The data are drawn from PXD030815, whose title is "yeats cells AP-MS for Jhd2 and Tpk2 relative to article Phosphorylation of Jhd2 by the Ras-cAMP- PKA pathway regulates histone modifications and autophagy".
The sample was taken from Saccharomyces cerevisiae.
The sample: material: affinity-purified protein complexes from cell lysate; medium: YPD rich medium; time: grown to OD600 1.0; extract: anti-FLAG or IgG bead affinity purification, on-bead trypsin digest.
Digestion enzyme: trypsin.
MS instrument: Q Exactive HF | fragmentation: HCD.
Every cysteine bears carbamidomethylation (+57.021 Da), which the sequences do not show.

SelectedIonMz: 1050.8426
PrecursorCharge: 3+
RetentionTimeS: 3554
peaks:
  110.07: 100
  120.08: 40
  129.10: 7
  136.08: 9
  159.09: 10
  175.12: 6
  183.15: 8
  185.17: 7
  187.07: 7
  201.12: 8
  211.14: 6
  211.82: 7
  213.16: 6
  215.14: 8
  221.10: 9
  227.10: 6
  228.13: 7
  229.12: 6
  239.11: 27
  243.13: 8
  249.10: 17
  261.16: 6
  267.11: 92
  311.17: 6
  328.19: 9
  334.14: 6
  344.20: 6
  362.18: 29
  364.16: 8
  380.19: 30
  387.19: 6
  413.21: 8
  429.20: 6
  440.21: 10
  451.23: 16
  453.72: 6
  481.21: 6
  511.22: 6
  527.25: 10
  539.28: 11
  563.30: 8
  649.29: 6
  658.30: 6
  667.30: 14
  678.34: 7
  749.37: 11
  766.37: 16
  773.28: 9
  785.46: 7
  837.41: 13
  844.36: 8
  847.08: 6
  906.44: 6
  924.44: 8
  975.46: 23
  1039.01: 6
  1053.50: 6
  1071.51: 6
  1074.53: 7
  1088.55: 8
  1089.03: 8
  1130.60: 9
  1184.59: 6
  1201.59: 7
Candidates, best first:
1. HEIASEVASFLNGNIIEHDVPEHFFGEL: probable
Theoretical neutral mass: 3149.5094 Da | Error: -1.1 ppm | Matched intensity: 75% | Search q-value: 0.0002 | Source protein: Elongation factor 3A (YEF3, P16521) | Species: Saccharomyces cerevisiae | Order taken from the database: H1-E2, S5-E6, N12-G13, N14-D19, P21-E22, H23-L28
Peak annotations: Imm-H = 110.07, Imm-F = 120.08, internal GE = 187.07, internal EV-CO = 201.12, internal PE = 227.10, internal LN = 228.13, internal EV = 229.12, a2 = 239.11, y2-H2O = 243.13, b2-H2O = 249.10, internal FL = 261.16, b2 = 267.11, internal FGE = 334.14, b3-H2O = 362.18, internal PEH = 364.16, b3 = 380.19, internal ASEV = 387.19, b4 = 451.23, b9-H2O 2+ = 453.72, internal EHDV = 481.21, b10-H2O 2+ = 527.25, b6-H2O = 649.29, internal PEHFF = 658.30, b6 = 667.30, b13 2+ = 678.34, y6 = 749.37, b7 = 766.37, b8 = 837.41, b9-H2O = 906.44, b9 = 924.44, y8 = 975.46, b19 2+ = 1039.01, b10-H2O = 1053.50, b10 = 1071.51, y9 = 1074.53, b20 2+ = 1088.55, b11 = 1184.59, b22 2+ = 1201.59